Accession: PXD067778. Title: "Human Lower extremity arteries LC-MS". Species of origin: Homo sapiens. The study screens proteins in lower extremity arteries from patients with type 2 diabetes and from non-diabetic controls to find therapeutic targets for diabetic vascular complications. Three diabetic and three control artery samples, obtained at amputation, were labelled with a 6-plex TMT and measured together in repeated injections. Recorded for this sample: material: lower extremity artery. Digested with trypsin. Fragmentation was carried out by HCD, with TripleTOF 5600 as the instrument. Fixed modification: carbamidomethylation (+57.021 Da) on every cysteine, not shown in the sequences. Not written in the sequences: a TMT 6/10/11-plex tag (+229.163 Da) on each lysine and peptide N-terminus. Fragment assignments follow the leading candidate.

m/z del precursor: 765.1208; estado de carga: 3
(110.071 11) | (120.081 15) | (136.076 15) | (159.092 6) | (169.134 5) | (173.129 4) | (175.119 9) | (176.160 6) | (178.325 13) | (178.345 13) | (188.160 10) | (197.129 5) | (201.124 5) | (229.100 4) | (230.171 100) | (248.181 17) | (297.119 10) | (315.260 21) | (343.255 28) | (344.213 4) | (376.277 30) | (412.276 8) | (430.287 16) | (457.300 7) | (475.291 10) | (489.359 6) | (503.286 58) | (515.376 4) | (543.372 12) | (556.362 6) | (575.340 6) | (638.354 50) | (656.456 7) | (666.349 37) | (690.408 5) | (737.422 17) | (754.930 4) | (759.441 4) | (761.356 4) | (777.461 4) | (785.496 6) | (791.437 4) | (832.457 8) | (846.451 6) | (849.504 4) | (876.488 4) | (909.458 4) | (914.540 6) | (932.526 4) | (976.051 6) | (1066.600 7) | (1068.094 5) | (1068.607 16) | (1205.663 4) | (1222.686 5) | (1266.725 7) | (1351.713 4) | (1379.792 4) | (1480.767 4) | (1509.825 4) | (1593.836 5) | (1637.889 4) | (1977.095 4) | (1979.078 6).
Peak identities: [(376.277, "y(1)"), (489.359, "y(2)"), (1066.600, "y(7)"), (1266.725, "y(9)"), (690.408, "y(10)^2"), (754.930, "y(11)^2"), (1637.889, "y(12)"), (932.526, "y(14)^2"), (976.051, "y(15)^2"), (343.255, "b(1)"), (430.287, "b(2)"), (543.372, "b(3)"), (656.456, "b(4)"), (785.496, "b(5)"), (914.540, "b(6)"), (412.276, "b(2)-H2O"), (315.260, "a(1)"), (515.376, "a(3)"), (759.441, "precursor-NH3^3"), (230.171, "intact tag")]
Interpretation: LSLLEELSLAENQLLK, carrying a sodium ion in place of a proton (+21.982 Da) at an undetermined site (highly likely)
Taxon: Homo sapiens